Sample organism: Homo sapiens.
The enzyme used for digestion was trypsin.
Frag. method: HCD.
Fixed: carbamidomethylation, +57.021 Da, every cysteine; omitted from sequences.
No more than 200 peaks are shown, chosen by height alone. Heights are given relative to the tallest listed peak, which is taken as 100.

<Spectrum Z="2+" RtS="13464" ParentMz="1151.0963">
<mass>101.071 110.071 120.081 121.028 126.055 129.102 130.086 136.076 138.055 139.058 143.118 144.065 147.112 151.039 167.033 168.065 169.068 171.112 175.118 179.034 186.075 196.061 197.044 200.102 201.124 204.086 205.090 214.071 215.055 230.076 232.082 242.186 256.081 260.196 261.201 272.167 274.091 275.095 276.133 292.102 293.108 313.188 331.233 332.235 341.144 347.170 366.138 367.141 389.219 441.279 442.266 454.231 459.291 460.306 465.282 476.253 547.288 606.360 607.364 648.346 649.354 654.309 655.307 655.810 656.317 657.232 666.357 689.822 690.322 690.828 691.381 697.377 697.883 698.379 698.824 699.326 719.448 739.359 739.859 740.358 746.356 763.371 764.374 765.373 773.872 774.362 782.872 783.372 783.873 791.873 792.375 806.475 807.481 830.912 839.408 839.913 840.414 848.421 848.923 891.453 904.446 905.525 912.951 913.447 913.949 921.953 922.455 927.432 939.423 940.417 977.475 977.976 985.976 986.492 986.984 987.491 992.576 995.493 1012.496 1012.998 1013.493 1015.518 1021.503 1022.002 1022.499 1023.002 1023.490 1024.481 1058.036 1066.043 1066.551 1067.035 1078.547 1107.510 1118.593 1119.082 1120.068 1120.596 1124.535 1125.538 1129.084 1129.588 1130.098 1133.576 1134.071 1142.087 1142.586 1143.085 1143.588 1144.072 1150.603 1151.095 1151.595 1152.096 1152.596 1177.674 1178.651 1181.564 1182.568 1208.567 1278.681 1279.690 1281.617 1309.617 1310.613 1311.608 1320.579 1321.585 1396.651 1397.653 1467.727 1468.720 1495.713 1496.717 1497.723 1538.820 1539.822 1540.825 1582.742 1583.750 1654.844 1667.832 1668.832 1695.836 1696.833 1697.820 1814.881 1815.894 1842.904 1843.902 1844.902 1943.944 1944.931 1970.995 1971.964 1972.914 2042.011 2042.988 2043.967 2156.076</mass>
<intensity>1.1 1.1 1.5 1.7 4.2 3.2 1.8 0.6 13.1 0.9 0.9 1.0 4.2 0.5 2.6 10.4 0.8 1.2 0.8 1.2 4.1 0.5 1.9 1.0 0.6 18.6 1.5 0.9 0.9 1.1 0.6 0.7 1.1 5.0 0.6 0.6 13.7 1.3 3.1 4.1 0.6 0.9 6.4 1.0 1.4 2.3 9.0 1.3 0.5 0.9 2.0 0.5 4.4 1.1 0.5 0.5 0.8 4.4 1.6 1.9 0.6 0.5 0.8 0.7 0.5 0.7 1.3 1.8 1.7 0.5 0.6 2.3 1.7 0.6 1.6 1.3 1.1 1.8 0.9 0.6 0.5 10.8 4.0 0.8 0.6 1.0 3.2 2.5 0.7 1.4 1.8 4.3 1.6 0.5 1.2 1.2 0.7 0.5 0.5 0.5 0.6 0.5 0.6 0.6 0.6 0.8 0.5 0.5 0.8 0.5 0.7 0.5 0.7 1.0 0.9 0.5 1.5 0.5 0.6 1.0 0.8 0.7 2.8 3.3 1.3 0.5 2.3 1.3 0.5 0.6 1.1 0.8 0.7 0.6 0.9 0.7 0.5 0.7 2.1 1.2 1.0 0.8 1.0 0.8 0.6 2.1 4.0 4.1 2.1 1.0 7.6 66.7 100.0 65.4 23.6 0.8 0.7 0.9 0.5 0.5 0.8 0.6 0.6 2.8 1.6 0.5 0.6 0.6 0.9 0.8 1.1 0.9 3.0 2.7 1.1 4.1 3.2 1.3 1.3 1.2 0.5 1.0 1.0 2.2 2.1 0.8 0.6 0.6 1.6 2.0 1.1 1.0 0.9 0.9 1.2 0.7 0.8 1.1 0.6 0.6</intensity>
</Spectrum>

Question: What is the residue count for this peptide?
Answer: The peptide has 21 residues.

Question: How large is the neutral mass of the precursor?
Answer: 2300.178 Da = 2 × (m/z − 1.00728).

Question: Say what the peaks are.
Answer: y1 +K at 147.11, y2 +L at 260.20, y3 +A at 331.23, y4 +Q at 459.29, y5 +F at 606.36, y6 +L at 719.45, y7 +S at 806.48, y9 +SV at 992.58, y14 at 1538.82, y18^2 at 1015.52, y19^2 +T at 1066.04, b2 +AV at 171.11, b6 at 648.35, b7 +D at 763.37, b9 +PY at 1023.49, b10 +T at 1124.54, b11 +G at 1181.56, b12 +Q at 1309.62, b12^2 at 655.31, b13 +S at 1396.65, b13^2 at 698.82, b14 +V at 1495.71, b15 +S at 1582.74, b15^2 at 791.87, b16 +L at 1695.84, b16^2 at 848.42, b17 +F at 1842.90, b17^2 at 921.95, b18^2 +Q at 985.98, b19 +A at 2042.01, b19^2 at 1021.50, y1-H2O at 129.10, y1-NH3 at 130.09, y2-H2O at 242.19, y4-H2O at 441.28, y4-NH3 at 442.27, b10-NH3 at 1107.51, b13-H2O^2 at 689.82, b14-H2O^2 at 739.36, b15-H2O^2 at 782.87, b16-H2O^2 at 839.41, b17-H2O^2 at 912.95, b18-NH3^2 at 977.48, b19-H2O^2 at 1012.50, b19-NH3^2 at 1013.00, a2 at 143.12, a9 at 995.49, a12 at 1281.62, a14 at 1467.73, a16 at 1667.83, precursor-H2O^2 at 1142.09, precursor-NH3^2 at 1142.59, precursor^2 at 1151.10, internal QA at 200.10, internal VT at 201.12, internal FQ at 276.13, internal QAL at 313.19, internal FQA at 347.17, internal LFQ at 389.22, internal SLFQ at 476.25, immonium Q at 101.07, immonium F at 120.08, immonium Y at 136.08, y2 13C at 261.20, y3 13C at 332.24, y5 13C at 607.36, b6 13C at 649.35, b12^2 13C at 655.81, b12^2 13C2 at 656.32, b13-H2O^2 13C at 690.32, b13-H2O^2 13C2 at 690.83, b13^2 13C at 699.33, b14-H2O^2 13C at 739.86, b14-H2O^2 13C2 at 740.36, b7 13C at 764.37, b7 13C2 at 765.37, b15-H2O^2 13C at 783.37, b15-H2O^2 13C2 at 783.87, b15^2 13C at 792.38, y7 13C at 807.48, b16-H2O^2 13C at 839.91, b16-H2O^2 13C2 at 840.41, b16^2 13C at 848.92, b17-H2O^2 13C at 913.45, b17-H2O^2 13C2 at 913.95, b17^2 13C at 922.46, b18-NH3^2 13C at 977.98, b19-NH3^2 13C at 1013.49, b19^2 13C at 1022.00, b19^2 13C2 at 1022.50, b19^2 13C3 at 1023.00, y19^2 13C at 1066.55, b10 13C at 1125.54, precursor-NH3^2 13C at 1143.09, precursor-NH3^2 13C2 at 1143.59, precursor^2 13C at 1151.60, precursor^2 13C2 at 1152.10, precursor^2 13C3 at 1152.60, b11 13C at 1182.57, b12 13C at 1310.61, b12 13C2 at 1311.61, b13 13C at 1397.65, a14 13C at 1468.72, b14 13C at 1496.72, b14 13C2 at 1497.72, y14 13C at 1539.82, y14 13C2 at 1540.83, b15 13C at 1583.75, a16 13C at 1668.83, b16 13C at 1696.83, b17 13C at 1843.90, b17 13C2 at 1844.90

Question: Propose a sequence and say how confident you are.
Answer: AVTGYRDPYTGQSVSLFQALK - confident

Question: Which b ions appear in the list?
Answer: b2, b6, b7, b9, b10, b11, b12, b13, b14, b15, b16, b17, b18 and b19.

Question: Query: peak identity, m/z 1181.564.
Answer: The ion b11 gives the peak at m/z 1181.564; it corresponds to the first 11 residues (AVTGYRDPYTG), charge 1+.

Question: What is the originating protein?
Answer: Plectin (PLEC, Q15149), residues 3238 to 3258.

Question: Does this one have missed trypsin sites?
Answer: Count: 1. Location: after R6.